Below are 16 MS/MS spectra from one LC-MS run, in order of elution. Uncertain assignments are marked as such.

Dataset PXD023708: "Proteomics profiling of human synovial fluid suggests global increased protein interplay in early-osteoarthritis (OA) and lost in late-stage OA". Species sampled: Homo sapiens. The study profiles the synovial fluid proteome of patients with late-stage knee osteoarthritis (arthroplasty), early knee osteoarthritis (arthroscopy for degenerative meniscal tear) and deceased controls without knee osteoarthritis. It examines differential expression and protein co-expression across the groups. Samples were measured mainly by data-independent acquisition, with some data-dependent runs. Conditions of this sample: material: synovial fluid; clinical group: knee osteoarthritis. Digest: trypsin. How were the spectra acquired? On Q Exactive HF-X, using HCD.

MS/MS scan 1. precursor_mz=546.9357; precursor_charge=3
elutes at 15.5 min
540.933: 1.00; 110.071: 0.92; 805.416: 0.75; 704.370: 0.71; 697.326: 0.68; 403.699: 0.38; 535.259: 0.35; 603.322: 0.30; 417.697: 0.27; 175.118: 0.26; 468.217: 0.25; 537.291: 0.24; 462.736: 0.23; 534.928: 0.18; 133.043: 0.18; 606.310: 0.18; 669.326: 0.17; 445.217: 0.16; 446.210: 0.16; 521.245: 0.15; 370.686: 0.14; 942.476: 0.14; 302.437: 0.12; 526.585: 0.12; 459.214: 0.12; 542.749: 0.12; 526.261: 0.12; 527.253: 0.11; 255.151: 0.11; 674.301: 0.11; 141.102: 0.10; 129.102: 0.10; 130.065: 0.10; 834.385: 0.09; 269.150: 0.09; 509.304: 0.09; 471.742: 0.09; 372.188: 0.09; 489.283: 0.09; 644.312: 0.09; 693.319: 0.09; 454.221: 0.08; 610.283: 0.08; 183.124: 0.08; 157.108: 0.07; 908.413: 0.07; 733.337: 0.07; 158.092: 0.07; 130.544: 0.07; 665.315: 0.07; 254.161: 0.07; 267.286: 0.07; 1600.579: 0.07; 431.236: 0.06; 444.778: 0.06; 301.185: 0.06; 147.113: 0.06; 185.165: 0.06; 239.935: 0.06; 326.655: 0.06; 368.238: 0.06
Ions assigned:
175.118 → y1 +R
489.283 → y4 +SQV
603.322 → y5 +N
704.370 → y6 +T
805.416 → y7 +T
942.476 → y8 +H
471.742 → y8 2+
693.319 → y11 2+ +PWC(cam)
183.124 → b1 +(+26)-R
254.161 → b2 +A
537.291 → b4 +PW
269.150 → b4 2+
697.326 → b5 +C(cam)
834.385 → b6 +H
417.697 → b6 2+
468.217 → b7 2+ +T
157.108 → y1-H2O
158.092 → y1-NH3
462.736 → y8-H2O 2+
542.749 → y9-H2O 2+
459.214 → b7-H2O 2+
610.283 → b10-H2O 2+
674.301 → b11-H2O 2+
669.326 → a5
540.933 → p-H2O 3+
110.071 → immonium H
133.043 → immonium C(cam)
Peptide: (+26)-RAPWC(cam)HTTNSQVR 85%
Calculated mass: 1637.7845 Da
Explained intensity: 66%
Cleavages seen: 9 of 12
Protein match: Plasminogen (PLG, P00747)
Residues whose order the peaks leave open: P3-W4, S10-V12

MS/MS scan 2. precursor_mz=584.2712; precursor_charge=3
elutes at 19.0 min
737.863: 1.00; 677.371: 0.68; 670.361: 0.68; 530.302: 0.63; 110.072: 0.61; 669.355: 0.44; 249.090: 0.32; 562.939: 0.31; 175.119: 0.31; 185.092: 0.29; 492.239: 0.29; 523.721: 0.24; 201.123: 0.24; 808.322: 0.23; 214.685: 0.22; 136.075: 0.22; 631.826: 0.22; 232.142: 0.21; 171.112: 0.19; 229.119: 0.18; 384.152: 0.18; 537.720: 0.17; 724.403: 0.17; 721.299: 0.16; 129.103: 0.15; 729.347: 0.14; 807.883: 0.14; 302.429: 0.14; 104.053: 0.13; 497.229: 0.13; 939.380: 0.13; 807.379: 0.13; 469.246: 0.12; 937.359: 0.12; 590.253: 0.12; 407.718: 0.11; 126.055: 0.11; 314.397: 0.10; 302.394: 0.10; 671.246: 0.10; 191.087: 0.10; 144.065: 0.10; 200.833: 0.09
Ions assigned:
175.119 → y1 +R
530.302 → y5
677.371 → y6 +F
407.718 → y7 2+ +H
631.826 → y10 2+ +REY
737.863 → y12 2+ +PD
937.359 → b7
537.720 → b8 2+ +H
729.347 → y12-NH3 2+
249.090 → a2
562.939 → p-CH4SO 3+
171.112 → internal AV
104.053 → immonium M
110.072 → immonium H
136.075 → immonium Y
Peptide: M(ox)EPDREYHFGQAVR 90%
Calculated mass: 1749.7893 Da
Explained intensity: 49%
Cleavages seen: 6 of 13
Protein match: Complement factor H (CFH, P08603)
Residues whose order the peaks leave open: M1-E2, P3-D4, R5-Y7, G10-V13

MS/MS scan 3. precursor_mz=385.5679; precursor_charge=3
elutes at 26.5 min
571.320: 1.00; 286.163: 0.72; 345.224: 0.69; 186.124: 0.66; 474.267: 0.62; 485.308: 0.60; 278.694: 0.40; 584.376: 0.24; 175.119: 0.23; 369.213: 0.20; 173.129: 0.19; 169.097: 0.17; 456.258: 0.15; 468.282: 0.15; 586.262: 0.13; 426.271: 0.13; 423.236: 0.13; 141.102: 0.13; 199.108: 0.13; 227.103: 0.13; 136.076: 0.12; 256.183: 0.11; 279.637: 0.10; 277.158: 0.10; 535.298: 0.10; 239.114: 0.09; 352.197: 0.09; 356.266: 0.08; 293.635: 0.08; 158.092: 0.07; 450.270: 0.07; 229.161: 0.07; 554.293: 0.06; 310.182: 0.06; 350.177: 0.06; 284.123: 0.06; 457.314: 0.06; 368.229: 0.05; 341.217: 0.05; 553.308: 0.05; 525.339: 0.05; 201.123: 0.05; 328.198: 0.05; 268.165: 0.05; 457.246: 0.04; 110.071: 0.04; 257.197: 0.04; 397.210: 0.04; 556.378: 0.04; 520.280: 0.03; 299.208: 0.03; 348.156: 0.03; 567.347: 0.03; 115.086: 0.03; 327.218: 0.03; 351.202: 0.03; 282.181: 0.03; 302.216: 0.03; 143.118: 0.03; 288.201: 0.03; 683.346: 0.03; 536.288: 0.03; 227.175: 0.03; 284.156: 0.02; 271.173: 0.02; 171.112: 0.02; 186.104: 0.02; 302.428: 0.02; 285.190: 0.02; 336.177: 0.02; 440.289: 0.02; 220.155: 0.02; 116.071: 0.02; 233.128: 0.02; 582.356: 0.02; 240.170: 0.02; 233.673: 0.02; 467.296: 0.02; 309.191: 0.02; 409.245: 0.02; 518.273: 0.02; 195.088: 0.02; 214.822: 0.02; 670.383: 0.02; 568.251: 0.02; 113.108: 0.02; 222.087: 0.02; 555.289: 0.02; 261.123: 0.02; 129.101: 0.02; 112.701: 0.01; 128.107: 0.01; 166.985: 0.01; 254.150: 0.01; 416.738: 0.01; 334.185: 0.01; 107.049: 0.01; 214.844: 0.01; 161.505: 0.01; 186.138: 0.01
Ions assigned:
175.119 → y1 +R
288.201 → y2 +I
345.224 → y3 +G
474.267 → y4 +E
571.320 → y5 +P
286.163 → y5 2+
670.383 → y6 +V
201.123 → b2 +SL
485.308 → b4 +K(cam)V
584.376 → b5 +V
341.217 → b6 2+ +P
158.092 → y1-NH3
271.173 → y2-NH3
328.198 → y3-NH3
456.258 → y4-H2O
553.308 → y5-H2O
554.293 → y5-NH3
277.158 → y5-H2O 2+
368.229 → b3-H2O
369.213 → b3-NH3
467.296 → b4-H2O
468.282 → b4-NH3
567.347 → b5-NH3
173.129 → a2
457.314 → a4
556.378 → a5
143.118 → internal GI-CO
171.112 → internal GI
199.108 → internal PE-CO
227.103 → internal PE
257.197 → internal K(cam)V-CO
284.123 → internal PEG
285.190 → internal K(cam)V
299.208 → internal LK(cam)
397.210 → internal PEGI
Peptide: SLK(cam)VVPEGIR 70%

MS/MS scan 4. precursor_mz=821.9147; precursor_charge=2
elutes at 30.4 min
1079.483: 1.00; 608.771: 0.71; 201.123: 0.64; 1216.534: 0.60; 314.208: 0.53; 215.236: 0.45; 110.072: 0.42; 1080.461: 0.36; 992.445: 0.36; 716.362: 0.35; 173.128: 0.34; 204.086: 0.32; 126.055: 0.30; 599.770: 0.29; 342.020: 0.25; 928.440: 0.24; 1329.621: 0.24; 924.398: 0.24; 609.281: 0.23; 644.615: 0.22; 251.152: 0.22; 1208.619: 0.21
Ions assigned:
992.445 → y9
1079.483 → y10 +S
1216.534 → y11 +H
608.771 → y11 2+
1329.621 → y12 +L
201.123 → b2 +TV
314.208 → b3 +I
599.770 → y11-H2O 2+
173.128 → a2
251.152 → internal LH
110.072 → immonium H
Peptide: TVILHSGSDMVQAER 90%
Calculated mass: 1641.8145 Da
Explained intensity: 63%
Cleavages seen: 5 of 14
Protein match: Complement C3 (C3, P01024)
Residues whose order the peaks leave open: T1-V2, G7-R15

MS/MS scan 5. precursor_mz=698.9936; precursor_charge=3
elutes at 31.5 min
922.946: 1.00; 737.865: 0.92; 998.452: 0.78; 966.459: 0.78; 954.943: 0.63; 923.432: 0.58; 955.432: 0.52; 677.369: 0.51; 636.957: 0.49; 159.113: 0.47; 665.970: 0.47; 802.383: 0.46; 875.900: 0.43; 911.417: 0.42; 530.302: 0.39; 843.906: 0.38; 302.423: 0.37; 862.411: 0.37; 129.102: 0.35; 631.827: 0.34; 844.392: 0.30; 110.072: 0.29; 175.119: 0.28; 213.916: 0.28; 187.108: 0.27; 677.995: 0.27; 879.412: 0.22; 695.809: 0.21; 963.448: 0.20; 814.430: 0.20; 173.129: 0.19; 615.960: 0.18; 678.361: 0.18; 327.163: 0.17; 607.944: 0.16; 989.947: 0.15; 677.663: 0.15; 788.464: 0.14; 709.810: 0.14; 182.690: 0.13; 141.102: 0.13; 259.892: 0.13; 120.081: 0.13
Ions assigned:
175.119 → y1 +R
530.302 → y5
677.369 → y6 +F
814.430 → y7 +H
631.827 → y10 2+ +REY
737.865 → y12 2+ +PD
802.383 → y13 2+ +E
875.900 → y14 2+ +M(ox)
911.417 → y15 2+ +A
954.943 → y16 2+ +S
636.957 → y16 3+
998.452 → y17 2+ +S
665.970 → y17 3+
187.108 → b2 +VS
709.810 → b12 2+
843.906 → y14-CH4SO 2+
966.459 → y17-CH4SO 2+
989.947 → y17-NH3 2+
327.163 → b4-H2O
159.113 → a2
677.663 → p-CH4SO 3+
110.072 → immonium H
120.081 → immonium F
677.995 → p-CH4SO 3+ iso1
Peptide: VSSAM(ox)EPDREYHFGQAVR 99%
Calculated mass: 2093.9589 Da
Explained intensity: 63%
Cleavages seen: 11 of 17
Protein match: Complement factor H (CFH, P08603)
Residues whose order the peaks leave open: P7-D8, R9-Y11, G14-V17

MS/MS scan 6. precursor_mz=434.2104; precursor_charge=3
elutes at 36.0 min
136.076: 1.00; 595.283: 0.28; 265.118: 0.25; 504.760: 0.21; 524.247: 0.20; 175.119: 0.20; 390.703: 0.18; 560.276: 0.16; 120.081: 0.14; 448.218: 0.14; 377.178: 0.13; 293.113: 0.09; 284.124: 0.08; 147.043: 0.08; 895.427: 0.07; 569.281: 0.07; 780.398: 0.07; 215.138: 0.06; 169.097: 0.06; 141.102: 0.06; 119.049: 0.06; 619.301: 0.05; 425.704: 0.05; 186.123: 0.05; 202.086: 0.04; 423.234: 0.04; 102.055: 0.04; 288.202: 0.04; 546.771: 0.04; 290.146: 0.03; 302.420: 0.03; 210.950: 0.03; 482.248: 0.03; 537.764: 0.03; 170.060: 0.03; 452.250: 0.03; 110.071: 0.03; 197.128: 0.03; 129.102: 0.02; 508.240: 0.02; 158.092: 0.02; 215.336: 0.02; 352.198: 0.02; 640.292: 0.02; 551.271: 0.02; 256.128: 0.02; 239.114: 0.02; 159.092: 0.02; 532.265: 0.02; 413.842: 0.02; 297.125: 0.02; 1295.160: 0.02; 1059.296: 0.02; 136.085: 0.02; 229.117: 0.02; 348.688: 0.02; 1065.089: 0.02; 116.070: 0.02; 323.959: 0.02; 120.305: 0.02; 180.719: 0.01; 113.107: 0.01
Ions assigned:
175.119 → y1 +R
290.146 → y2 +D
377.178 → y3 +S
524.247 → y4 +F
595.283 → y5 +A
780.398 → y6 +K(cam)
390.703 → y6 2+
895.427 → y7 +D
448.218 → y7 2+
504.760 → y8 2+ +L
569.281 → y9 2+ +E
293.113 → b2 +YE
158.092 → y1-NH3
560.276 → y9-H2O 2+
265.118 → a2
229.117 → internal LD
102.055 → immonium E
120.081 → immonium F
136.076 → immonium Y
Peptide: YELDK(cam)AFSDR 90%
Calculated mass: 1299.6095 Da
Explained intensity: 71%
Cleavages seen: 9 of 9
Protein match: Complement C3 (C3, P01024)
Residues whose order the peaks leave open: none

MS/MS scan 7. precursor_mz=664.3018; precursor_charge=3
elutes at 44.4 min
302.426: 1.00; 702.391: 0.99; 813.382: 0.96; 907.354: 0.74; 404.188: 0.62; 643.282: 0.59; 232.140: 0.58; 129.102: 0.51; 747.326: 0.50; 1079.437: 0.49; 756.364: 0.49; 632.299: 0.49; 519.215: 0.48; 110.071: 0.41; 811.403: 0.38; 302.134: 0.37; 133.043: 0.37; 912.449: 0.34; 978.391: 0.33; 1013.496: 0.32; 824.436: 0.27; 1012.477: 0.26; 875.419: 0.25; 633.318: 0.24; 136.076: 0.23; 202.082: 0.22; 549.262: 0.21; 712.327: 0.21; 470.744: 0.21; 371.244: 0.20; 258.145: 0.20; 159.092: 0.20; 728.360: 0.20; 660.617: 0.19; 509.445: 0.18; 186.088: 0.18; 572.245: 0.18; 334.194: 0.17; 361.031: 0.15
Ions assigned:
232.140 → y2 +GR
404.188 → y4 +GD
519.215 → y5 +D
632.299 → y6 +I
747.326 → y7 +D
907.354 → y8 +C(cam)
978.391 → y9 +A
1079.437 → y10 +T
572.245 → b5
643.282 → b6 +A
756.364 → b7 +I
813.382 → b8 +G
912.449 → b9 +V
1013.496 → b10 +T
186.088 → internal QG
258.145 → internal GVT
133.043 → immonium C(cam)
Peptide: DRQGN(deam)AIGVTAC(cam)DIDGDGR 85%; else DRQ(deam)GNAIGVTAC(cam)DIDGDGR 10%
The peaks do not settle the modification site.
Calculated mass: 1989.8810 Da
Explained intensity: 53%
Cleavages seen: 12 of 18
Protein match: Cartilage acidic protein 1 (CRTAC1, Q9NQ79)
Residues whose order the peaks leave open: D1-N5, G16-D17, G18-R19

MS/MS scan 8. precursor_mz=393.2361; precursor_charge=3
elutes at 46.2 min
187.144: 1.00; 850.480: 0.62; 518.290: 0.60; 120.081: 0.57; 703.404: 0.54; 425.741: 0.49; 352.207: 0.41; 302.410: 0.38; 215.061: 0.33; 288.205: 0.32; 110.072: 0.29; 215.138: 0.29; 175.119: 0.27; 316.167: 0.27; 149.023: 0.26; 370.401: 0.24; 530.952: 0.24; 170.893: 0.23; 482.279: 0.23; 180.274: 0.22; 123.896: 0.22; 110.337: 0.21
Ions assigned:
175.119 → y1 +R
288.205 → y2 +L
518.290 → y4 +TE
703.404 → y5 +K(cam)
352.207 → y5 2+
850.480 → y6 +F
425.741 → y6 2+
482.279 → y7 2+ +I
215.138 → b2 +LT
187.144 → a2
120.081 → immonium F
Peptide: LTIFK(cam)TELR 75%

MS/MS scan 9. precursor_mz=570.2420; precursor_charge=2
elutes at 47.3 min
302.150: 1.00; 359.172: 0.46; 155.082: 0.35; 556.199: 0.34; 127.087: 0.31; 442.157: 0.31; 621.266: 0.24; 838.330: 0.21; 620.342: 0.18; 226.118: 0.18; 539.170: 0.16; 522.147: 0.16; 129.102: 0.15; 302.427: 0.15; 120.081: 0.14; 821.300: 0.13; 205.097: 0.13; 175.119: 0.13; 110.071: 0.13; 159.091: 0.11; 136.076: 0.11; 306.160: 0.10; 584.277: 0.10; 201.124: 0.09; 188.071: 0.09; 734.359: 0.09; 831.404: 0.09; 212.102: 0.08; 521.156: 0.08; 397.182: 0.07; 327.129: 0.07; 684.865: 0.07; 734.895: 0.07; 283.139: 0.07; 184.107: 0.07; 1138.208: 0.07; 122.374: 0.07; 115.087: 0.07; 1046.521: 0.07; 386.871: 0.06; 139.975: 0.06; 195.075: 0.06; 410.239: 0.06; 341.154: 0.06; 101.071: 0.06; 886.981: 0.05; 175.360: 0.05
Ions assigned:
205.097 → y1 +W
302.150 → y2 +P
359.172 → y3 +G
584.277 → y5 +PQ
212.102 → b2 +NP
327.129 → b3 +D
556.199 → b5 +ND
838.330 → b8 +PQG
195.075 → b2-NH3
539.170 → b5-NH3
821.300 → b8-NH3
184.107 → a2
127.087 → internal GP-CO
155.082 → internal GP
226.118 → internal PQ
283.139 → internal PQG
442.157 → internal PDND
101.071 → immonium Q
159.091 → immonium W
Peptide: NPDNDPQGPW 99%
Calculated mass: 1138.4680 Da
Explained intensity: 60%
Cleavages seen: 6 of 9
Protein match: Plasminogen (PLG, P00747)
Residues whose order the peaks leave open: N1-P2, N4-D5, P6-Q7

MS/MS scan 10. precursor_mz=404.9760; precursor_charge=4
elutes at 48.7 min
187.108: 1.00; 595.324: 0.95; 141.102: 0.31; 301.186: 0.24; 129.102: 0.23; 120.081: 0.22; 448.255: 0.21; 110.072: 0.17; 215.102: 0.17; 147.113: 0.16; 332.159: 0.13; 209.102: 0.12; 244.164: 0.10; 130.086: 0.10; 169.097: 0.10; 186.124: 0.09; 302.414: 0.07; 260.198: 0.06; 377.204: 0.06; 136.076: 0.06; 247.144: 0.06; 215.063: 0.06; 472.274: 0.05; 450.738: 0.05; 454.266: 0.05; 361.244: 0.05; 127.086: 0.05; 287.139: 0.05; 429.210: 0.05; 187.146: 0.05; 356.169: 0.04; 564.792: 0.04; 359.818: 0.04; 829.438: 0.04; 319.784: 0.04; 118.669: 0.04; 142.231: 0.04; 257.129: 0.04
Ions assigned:
147.113 → y1 +K
260.198 → y2 +L
361.244 → y3 +T
377.204 → b6 2+
450.738 → b7 2+ +F
564.792 → b9 2+ +ID
129.102 → y1-H2O
130.086 → y1-NH3
472.274 → y4-NH3
332.159 → b2-NH3
429.210 → b3-NH3
356.169 → internal AHF
110.072 → immonium H
120.081 → immonium F
136.076 → immonium Y
Peptide: K(cam)YPVAHFIDQTLK 45%; else (cam)-KYPVAHFIDQTLK 30%
The peaks do not settle the modification site.

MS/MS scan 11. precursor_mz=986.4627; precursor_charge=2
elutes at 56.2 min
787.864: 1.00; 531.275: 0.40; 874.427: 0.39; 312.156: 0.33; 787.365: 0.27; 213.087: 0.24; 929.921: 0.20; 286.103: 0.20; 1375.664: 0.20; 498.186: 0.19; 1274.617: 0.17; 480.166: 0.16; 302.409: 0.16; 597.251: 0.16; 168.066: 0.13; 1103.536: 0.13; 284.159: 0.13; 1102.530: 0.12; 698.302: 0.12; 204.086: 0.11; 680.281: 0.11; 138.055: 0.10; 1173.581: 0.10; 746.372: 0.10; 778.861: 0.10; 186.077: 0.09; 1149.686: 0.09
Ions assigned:
531.275 → y5
746.372 → y7 +NT
874.427 → y9 +GA
1102.530 → y11 +DI
1173.581 → y12 +A
1274.617 → y13 +T
1375.664 → y14 +T
286.103 → b3 +(+26)-DGS
498.186 → b5 +PD
597.251 → b6 +V
698.302 → b7 +T
480.166 → b5-H2O
680.281 → b7-H2O
213.087 → internal PD
312.156 → internal PDV
1103.536 → y11 iso1
Peptide: (+26)-DGSPDVTTADIGANTPDATK 35%

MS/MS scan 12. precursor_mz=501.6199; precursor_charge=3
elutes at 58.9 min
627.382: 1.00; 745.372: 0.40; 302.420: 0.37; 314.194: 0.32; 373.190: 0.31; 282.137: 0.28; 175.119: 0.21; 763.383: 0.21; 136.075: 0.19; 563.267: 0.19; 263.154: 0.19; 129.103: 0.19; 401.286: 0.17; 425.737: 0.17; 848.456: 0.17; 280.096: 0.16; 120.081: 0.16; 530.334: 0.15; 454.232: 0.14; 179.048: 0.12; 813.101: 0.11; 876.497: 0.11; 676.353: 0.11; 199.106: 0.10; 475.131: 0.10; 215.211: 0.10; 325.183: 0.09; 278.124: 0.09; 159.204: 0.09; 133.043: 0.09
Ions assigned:
175.119 → y1 +R
401.286 → y3 +LL
530.334 → y4 +E
627.382 → y5 +P
314.194 → y5 2+
563.267 → b4
282.137 → b4 2+
676.353 → b5 +L
763.383 → b6 +S
745.372 → b6-H2O
373.190 → b6-H2O 2+
Peptide: RH(cam)PDLSIPELLR 45%; else (cam)-RHPDLSIPELLR 20%; else RHPD(cam)LSIPELLR 5%
The peaks do not settle the modification site.

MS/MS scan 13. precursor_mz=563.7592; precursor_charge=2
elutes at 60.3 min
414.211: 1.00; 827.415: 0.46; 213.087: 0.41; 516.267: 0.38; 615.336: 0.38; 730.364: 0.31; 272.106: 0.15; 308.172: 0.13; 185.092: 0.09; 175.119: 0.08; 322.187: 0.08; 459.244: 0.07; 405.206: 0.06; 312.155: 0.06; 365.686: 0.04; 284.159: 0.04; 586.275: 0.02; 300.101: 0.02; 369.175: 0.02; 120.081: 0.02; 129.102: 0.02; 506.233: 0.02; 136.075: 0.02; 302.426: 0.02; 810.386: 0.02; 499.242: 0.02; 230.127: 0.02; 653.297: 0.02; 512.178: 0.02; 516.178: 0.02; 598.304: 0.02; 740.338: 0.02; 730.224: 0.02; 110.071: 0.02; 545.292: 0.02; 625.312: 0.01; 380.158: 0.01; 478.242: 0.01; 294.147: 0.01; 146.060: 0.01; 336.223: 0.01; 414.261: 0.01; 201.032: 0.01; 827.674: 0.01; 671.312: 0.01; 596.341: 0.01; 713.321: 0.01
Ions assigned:
175.119 → y1 +R
322.187 → y2 +F
459.244 → y3 +H
516.267 → y4 +G
615.336 → y5 +V
308.172 → y5 2+
730.364 → y6 +D
365.686 → y6 2+
827.415 → y7 +P
414.211 → y7 2+
201.032 → b2 +C(pyrocam)G
300.101 → b3 +V
512.178 → b5 +PD
499.242 → y4-NH3
598.304 → y5-NH3
810.386 → y7-NH3
405.206 → y7-H2O 2+
272.106 → a3
185.092 → internal PD-CO
213.087 → internal PD
312.155 → internal VPD
369.175 → internal GVPD
506.233 → internal PDVGH
110.071 → immonium H
120.081 → immonium F
Peptide: C(pyrocam)GVPDVGHFR 75%

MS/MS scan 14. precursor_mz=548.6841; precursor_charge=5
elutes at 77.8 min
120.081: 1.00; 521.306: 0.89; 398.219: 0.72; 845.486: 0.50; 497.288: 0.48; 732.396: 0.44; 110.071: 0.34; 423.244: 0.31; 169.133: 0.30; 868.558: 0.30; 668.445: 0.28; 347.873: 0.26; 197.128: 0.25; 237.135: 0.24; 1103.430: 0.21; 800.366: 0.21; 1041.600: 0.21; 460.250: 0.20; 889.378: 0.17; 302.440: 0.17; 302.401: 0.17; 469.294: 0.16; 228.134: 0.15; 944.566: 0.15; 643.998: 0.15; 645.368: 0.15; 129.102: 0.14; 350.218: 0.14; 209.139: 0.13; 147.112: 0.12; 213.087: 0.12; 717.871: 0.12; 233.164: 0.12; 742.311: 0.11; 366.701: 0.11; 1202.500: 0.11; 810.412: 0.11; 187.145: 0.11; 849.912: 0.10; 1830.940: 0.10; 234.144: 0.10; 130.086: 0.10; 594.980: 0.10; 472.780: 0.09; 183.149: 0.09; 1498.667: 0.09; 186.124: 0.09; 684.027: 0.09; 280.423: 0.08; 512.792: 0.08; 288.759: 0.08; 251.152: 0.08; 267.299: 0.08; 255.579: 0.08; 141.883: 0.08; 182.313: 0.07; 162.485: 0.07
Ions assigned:
147.112 → y1 +K
460.250 → y4 +GQQ
645.368 → y5 +K(cam)
732.396 → y6 +S
366.701 → y6 2+
845.486 → y7 +I
423.244 → y7 2+
944.566 → y8 +V
472.780 → y8 2+
1041.600 → y9 +P
521.306 → y9 2+
347.873 → y9 3+
594.980 → y16 3+
643.998 → y17 3+ +F
398.219 → b3 +FLH
497.288 → b4 +V
810.412 → b7 +PDT
800.366 → b14 2+
849.912 → b15 2+ +V
129.102 → y1-H2O
130.086 → y1-NH3
512.792 → y9-NH3 2+
233.164 → a2
469.294 → a4
169.133 → internal VP-CO
197.128 → internal VP
209.139 → internal HV-CO
213.087 → internal PD
237.135 → internal HV
251.152 → internal LH
350.218 → internal LHV
110.071 → immonium H
120.081 → immonium F
Peptide: FLHVPDTFEGHFDGVPVISK(cam)GQQK 75%

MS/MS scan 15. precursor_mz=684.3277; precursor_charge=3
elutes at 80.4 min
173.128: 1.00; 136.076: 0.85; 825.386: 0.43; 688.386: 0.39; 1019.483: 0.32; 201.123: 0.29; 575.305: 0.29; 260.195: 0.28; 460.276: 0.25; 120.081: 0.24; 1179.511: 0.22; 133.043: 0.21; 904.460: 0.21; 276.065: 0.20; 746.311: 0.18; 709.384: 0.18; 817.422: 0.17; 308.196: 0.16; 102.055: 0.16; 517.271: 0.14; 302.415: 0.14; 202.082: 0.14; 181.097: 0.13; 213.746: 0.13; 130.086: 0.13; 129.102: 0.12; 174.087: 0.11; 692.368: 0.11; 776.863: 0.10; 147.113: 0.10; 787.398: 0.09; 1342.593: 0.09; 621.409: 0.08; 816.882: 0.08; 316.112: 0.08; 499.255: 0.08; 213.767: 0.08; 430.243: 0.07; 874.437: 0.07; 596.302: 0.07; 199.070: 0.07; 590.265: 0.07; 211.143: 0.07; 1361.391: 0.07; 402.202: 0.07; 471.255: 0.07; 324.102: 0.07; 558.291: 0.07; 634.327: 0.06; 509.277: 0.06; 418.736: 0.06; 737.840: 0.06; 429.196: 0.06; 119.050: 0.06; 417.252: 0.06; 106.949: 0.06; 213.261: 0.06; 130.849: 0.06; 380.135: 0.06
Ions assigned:
147.113 → y1 +K
260.195 → y2 +L
460.276 → y4 +AE
575.305 → y5 +D
688.386 → y6 +I
817.422 → y7 +E
904.460 → y8 +S
1019.483 → y9 +D
1179.511 → y10 +C(cam)
590.265 → y10 2+
1342.593 → y11 +Y
776.863 → y13 2+ +PL
825.386 → y14 2+ +P
201.123 → b2 +SI
402.202 → b4 +NS
499.255 → b5 +P
596.302 → b6 +P
709.384 → b7 +L
129.102 → y1-H2O
130.086 → y1-NH3
816.882 → y14-NH3 2+
692.368 → b7-NH3
173.128 → a2
471.255 → a5
174.087 → internal NS-CO
202.082 → internal NS
211.143 → internal PL
276.065 → internal C(cam)D
308.196 → internal PPL
316.112 → internal DAE
324.102 → internal YC(cam)
429.196 → internal EIDA
746.311 → internal PPLYC(cam)D
102.055 → immonium E
133.043 → immonium C(cam)
136.076 → immonium Y
Peptide: SINSPPLYC(cam)DSEIDAELK 99%
Calculated mass: 2049.9565 Da
Explained intensity: 79%
Cleavages seen: 14 of 17
Protein match: Vitamin D-binding protein (GC, P02774)
Residues whose order the peaks leave open: S1-I2, N3-S4, A15-E16

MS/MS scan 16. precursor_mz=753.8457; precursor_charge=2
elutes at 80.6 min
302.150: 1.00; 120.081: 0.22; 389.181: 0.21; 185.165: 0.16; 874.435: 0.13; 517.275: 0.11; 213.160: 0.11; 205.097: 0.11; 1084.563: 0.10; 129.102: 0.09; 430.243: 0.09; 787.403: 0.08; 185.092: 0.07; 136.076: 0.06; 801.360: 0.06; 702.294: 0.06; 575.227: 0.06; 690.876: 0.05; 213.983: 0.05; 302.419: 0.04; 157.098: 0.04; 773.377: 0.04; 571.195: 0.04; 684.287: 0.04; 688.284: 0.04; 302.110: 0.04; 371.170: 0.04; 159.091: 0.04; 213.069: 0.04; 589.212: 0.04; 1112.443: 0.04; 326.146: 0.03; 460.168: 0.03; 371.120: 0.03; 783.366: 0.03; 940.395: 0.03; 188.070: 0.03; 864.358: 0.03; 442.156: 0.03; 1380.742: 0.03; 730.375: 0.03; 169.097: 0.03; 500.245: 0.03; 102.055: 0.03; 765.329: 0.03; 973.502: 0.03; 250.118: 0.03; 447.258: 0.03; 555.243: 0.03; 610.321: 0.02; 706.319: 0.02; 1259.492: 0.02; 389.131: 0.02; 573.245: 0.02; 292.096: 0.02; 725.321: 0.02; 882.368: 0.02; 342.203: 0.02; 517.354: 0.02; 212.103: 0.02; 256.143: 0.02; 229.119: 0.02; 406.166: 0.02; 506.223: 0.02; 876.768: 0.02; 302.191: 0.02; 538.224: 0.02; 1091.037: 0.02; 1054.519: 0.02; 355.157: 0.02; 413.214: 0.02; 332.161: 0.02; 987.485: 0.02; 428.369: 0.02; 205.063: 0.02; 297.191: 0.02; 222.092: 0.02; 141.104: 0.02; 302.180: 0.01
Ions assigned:
205.097 → y1 +W
302.150 → y2 +P
389.181 → y3 +S
706.319 → y6 +IGM(ox)
213.160 → b2 +IV
342.203 → b3 +E
801.360 → b8
371.170 → y3-H2O
575.227 → y5-H2O
185.165 → a2
157.098 → internal SP-CO
185.092 → internal SP
205.063 → internal GM(ox)
229.119 → internal VE
292.096 → internal GM(ox)S
389.131 → internal EGSD
102.055 → immonium E
159.091 → immonium W
Peptide: IVEGSDAEIGM(ox)SPW 65%